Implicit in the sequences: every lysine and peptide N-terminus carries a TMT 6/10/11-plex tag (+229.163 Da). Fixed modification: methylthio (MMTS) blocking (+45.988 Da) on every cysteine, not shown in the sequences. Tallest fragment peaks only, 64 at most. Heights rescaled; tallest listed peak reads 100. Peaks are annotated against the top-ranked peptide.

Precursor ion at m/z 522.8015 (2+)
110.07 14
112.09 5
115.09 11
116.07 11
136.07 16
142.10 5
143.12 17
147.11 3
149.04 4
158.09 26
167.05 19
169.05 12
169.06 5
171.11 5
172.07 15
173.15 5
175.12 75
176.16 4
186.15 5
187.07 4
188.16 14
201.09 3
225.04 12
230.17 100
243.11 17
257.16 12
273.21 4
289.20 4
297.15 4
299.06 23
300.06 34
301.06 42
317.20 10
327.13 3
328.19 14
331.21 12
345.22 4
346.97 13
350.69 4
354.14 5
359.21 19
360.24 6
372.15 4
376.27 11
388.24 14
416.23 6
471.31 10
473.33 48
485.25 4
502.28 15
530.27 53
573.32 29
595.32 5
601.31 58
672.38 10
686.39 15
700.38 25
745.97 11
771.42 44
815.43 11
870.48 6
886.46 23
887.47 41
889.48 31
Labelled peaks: [(175.12, "y1"), (345.22, "y3"), (686.39, "y7"), (359.21, "b1"), (416.23, "b2"), (530.27, "b3"), (601.31, "b4"), (700.38, "b5"), (771.42, "b6"), (870.48, "b7"), (158.09, "y1-NH3"), (257.16, "y2-NH3"), (328.19, "y3-NH3"), (331.21, "a1"), (388.24, "a2"), (502.28, "a3"), (573.32, "a4"), (672.38, "a5"), (243.11, "internal GNA"), (112.09, "immonium R-NH3"), (230.17, "intact tag")]
Sequence: EGNAVAVR [confident, 99%]
Modified residues: only the fixed ones
Formula: C41[13C]4H78N13[15N]O14
Precursor error: -4.0 ppm
Share of listed intensity explained: 51%
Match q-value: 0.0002

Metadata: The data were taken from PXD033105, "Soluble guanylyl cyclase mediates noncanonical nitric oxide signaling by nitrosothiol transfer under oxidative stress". Species listed for the study: Mus musculus and Rattus norvegicus. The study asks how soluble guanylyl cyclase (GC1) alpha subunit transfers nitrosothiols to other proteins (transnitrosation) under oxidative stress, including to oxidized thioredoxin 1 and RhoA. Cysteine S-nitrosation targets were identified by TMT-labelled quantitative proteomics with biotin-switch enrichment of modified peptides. The protease used was trypsin. Instrument = Q Exactive HF.